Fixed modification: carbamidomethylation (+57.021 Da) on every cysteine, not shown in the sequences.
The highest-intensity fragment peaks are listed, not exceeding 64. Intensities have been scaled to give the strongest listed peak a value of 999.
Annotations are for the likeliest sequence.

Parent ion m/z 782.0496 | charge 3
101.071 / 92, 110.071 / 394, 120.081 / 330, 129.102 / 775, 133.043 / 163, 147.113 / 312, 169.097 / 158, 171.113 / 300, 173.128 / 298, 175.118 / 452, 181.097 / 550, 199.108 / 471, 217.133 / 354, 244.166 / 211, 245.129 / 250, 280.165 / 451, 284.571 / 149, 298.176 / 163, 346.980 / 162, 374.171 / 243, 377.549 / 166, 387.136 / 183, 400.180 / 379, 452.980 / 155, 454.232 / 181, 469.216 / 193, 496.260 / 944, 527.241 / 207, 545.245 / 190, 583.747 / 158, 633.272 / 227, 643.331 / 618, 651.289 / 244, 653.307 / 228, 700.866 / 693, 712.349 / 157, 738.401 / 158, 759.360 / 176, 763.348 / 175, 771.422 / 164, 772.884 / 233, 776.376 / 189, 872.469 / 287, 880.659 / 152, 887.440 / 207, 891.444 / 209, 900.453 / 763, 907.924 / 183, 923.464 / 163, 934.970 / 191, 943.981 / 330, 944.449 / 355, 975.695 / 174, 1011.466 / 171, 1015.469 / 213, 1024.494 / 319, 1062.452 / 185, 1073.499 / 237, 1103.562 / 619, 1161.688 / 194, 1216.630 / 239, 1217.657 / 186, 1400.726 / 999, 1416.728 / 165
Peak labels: 175.12: y1 +R | 496.26: y4 +PSH | 643.33: y5 +F | 771.42: y6 +K | 872.47: y7 +T | 1103.56: y10 +GSS | 1216.63: y11 +L | 1400.73: y13 +PS | 700.87: y13^2 | 900.45: y17^2 | 943.98: y18^2 +S | 199.11: b2 +PT | 298.18: b3 +V | 545.25: b5 +CS | 891.44: y17-H2O^2 | 934.97: y18-H2O^2 | 1015.47: y19-NH3^2 | 181.10: b2-H2O | 280.17: b3-H2O | 171.11: a2 | 776.38: prec-NH3^3 | 217.13: internal-FP-CO | 245.13: internal-FP | 400.18: internal-PSSQ | 469.22: internal-FPSH | 101.07: imm(Q) | 110.07: imm(H) | 120.08: imm(F) | 133.04: imm(C(cam))
Rank 1: PTVCSPSSQPSLGSSTKFPSHR
Reliability: confident, 99%
Also possible: -
Intensity explained: 59% | Bond coverage: 12 of 21

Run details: Experimental condition: run type: standard. Fragmentation | HCD. No biological sample was used; the peptides were synthesised.